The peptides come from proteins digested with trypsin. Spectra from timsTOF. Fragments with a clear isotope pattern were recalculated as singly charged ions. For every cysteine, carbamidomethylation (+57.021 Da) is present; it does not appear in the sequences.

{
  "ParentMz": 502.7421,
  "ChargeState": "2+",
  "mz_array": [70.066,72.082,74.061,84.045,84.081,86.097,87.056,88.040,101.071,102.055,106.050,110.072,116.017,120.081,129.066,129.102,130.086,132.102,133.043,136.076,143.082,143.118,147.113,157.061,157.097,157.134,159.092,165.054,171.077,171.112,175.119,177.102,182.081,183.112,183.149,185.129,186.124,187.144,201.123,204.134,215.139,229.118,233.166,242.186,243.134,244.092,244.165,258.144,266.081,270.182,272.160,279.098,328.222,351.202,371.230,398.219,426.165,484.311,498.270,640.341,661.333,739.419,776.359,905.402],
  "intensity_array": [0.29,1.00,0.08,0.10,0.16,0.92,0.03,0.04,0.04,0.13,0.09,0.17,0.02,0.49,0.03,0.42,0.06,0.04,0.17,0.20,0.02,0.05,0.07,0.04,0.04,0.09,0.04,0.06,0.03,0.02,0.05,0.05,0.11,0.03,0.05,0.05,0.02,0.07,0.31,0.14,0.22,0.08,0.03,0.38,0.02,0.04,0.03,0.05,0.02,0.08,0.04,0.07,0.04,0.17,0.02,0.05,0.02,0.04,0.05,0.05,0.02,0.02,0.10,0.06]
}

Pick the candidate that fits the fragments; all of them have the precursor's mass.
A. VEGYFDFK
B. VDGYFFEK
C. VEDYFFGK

Candidate C: VEDYFFGK. Count of matched b and y ions: 4 for A, 2 for B and 8 for C.

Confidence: confident
Identified fragments:
72.082	Imm-V
120.081	Imm-F
129.102	y1-H2O
201.123	a2
136.076	Imm-Y
351.202	y3
84.081	Imm-K-NH3
204.134	y2
102.055	Imm-E
84.045	Imm-E-H2O
776.359	y6
229.118	b2
147.113	y1
130.086	y1-NH3
905.402	y7
498.270	y4
88.040	Imm-D
186.124	y2-H2O
661.333	y5
426.165	int DYF